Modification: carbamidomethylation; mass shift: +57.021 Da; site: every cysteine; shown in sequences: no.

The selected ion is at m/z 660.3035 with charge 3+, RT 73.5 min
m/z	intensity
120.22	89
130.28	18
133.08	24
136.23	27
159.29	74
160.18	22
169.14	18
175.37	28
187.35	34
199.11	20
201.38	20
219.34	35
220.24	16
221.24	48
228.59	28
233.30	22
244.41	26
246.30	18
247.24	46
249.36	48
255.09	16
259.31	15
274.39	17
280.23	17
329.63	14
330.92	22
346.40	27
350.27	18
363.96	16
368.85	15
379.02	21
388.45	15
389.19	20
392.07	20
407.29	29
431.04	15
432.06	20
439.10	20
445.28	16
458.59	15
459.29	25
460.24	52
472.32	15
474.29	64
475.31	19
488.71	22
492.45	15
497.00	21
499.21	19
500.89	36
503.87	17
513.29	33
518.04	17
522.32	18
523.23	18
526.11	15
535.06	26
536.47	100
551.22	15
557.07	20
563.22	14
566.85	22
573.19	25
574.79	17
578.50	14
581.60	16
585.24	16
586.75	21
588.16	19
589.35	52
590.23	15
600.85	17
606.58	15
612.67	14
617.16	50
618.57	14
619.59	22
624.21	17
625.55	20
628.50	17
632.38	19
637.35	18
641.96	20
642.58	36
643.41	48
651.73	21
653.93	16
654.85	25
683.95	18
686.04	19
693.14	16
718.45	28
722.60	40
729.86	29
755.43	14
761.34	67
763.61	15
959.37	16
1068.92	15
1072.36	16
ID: DAGYEFDICFTSVQK[+43.0058]R [90%]
Elemental formula: C86H127N23O29S; Monoisotopic mass: 1977.8891 Da; Backbone bonds with an ion: 8 of 15; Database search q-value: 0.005; Neutral mass: 1977.889 Da; Order taken from the database: D1-A2, G3-Y4, F6-I8, C9-F10, T11-V13
Matched peaks: Imm-F 120.22 | Imm-Y 136.23 | a2 159.29 | y1 175.37 | b2 187.35 | y2 346.40 | b4 407.29 | y3 474.29 | y3 M+1 475.31 | y8^2+ 535.06 | b9^2+ or b5 536.47 | y11^2+ 722.60 | y6 761.34

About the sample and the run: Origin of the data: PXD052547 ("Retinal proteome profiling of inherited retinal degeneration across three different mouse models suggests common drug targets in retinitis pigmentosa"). This one is from Mus musculus. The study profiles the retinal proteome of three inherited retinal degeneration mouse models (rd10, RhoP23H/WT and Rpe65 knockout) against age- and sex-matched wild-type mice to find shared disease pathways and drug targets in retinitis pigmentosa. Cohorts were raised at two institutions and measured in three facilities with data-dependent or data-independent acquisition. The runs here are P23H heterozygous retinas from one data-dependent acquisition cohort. Experimental condition: material: retina; genotype: RhoP23H/WT heterozygous; health: retinitis pigmentosa model (autosomal dominant). The proteins had been digested by trypsin. Acquisition details: instrument Orbitrap Fusion Lumos, fragmentation HCD. Low-resolution MS/MS; allow 0.5 m/z on fragment masses.